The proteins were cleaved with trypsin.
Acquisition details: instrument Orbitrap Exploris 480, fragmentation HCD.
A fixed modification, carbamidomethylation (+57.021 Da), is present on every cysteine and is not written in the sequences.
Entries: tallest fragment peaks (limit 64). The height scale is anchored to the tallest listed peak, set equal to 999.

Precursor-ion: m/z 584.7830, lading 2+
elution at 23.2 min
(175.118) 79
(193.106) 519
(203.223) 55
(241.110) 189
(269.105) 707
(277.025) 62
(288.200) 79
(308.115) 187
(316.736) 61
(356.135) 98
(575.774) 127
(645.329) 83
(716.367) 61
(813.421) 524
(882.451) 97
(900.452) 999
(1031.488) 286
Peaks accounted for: 175.12 y1, 288.20 y2, 645.33 y5, 716.37 y6, 813.42 y7, 900.45 y8, 1031.49 y9, 269.11 b2, 356.14 b3, 882.45 y8-18, 241.11 a2, 575.77 p-18(2+)
First choice: HMSPAPMELR, secure, 99%
Chemical formula: C49H81N15O14S2
Calculated monoisotopic mass: 1167.5529 Da
Mass error: -1.2 ppm
Cleavages seen: 7 of 9